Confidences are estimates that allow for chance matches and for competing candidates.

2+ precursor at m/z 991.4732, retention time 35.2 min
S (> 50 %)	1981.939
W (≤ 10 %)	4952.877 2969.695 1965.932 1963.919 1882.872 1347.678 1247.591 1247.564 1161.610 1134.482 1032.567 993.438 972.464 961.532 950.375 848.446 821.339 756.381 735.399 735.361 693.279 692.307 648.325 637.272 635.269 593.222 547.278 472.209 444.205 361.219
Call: VGEDAYGEEALISTGEVSR
Estimated probability: 99%
Next best: none
PTMs: none | Precursor mass error: +2.1 ppm | Intensity explained: 88% | Backbone bonds with an ion: 11 of 18 | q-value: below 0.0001 | Measured neutral mass: 1980.932 Da
Fragment ions: y3 at 361.219, a5 at 444.205, b5 at 472.209, y5 at 547.278, b6 at 635.269, y6 at 648.325, y7 at 735.361, b8 at 821.339, y8 at 848.446, b9 at 950.375, y9 at 961.532, y10 at 1032.567, b11 at 1134.482, y11 at 1161.610, b12 at 1247.591, y13 at 1347.678, y18 at 1882.872, parent at 1981.939

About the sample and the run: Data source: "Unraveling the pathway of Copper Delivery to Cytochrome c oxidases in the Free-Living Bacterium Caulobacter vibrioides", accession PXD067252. This sample is of Caulobacter vibrioides NA1000 origin. The study examines how Caulobacter vibrioides delivers copper to its aa3-type and cbb3-type cytochrome c oxidases, including the roles of the FixI ATPase, the PccA chaperone, CtaG and the outer membrane receptor TccA. Label-free proteomics compared whole-cell proteomes of wild type and Cu-trafficking or oxidase mutants, and of cells grown aerobically or microaerobically in PYE medium. The peptides result from digestion with trypsin. The instrument in this experiment was timsTOF Pro.